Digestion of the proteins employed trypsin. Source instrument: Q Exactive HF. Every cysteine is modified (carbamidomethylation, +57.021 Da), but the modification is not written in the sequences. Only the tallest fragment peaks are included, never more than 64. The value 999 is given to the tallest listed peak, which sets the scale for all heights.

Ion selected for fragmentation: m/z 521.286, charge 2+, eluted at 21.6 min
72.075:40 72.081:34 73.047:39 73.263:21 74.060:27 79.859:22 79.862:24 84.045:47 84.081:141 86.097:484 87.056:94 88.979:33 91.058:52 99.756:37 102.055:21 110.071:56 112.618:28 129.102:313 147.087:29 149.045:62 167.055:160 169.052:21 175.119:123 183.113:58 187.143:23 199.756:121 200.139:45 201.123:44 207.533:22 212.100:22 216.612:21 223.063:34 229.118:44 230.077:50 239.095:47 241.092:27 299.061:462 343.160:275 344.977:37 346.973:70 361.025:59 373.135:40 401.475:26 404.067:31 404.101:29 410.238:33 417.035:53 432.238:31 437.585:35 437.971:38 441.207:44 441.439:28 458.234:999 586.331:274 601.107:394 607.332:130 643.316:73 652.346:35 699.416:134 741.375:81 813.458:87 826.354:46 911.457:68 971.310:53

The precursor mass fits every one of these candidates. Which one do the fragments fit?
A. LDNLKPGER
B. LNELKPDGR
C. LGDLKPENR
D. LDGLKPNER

A: LDNLKPGER. Matched b and y ion counts: 7 for A, 1 for B, 1 for C and 3 for D.

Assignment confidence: confident
Fragment assignments:
175.119,y1+
458.234,y4+
586.331,y5+
699.416,y6+
813.458,y7+
229.118,b2+
343.160,b3+
441.207,y4-NH3+
911.457,y8-NH3+
201.123,a2+
230.077,internal DN
84.045,immonium E-H2O
84.081,immonium K-NH3
86.097,immonium L/I
87.056,immonium N
102.055,immonium E